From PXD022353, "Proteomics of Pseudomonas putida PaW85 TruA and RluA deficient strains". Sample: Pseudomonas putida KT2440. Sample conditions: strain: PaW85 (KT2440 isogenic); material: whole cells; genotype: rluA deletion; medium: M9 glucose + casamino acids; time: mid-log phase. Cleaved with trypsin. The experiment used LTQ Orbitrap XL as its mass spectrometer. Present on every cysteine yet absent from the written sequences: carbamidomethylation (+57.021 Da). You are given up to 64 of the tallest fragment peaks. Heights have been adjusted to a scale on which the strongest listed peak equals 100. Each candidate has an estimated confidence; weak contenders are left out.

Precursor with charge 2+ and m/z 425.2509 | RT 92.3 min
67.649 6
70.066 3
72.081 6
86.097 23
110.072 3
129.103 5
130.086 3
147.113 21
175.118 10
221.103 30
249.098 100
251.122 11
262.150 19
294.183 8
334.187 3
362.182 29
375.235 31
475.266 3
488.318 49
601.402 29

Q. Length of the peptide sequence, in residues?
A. 7 amino acid residues.

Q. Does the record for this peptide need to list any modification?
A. Yes. To report: cyclisation to pyroglutamate on the N-terminus.

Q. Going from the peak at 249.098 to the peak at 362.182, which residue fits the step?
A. The separation is 113.084, consistent with leucine or isoleucine (L/I) at residue mass 113.084.

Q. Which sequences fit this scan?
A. (-17.03)-QHLLSLR
Match confidence: 99%

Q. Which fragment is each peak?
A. Imm-L/I (86.10), Imm-H (110.07), y1 (175.12), a2 (221.10), b2 (249.10), a3 (334.19), b3 (362.18), y3 (375.24), b4 (475.27), y4 (488.32), y5 (601.40)

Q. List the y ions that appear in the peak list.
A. y1, y3, y4 and y5.

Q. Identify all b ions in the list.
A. b2, b3 and b4.

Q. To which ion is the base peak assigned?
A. m/z 249.098 = b2; the first 2 residues (QH), charge 1+.

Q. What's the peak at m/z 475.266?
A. Ion: b4. m/z: 475.266. Corresponds to the first 4 residues (QHLL), charge 1+.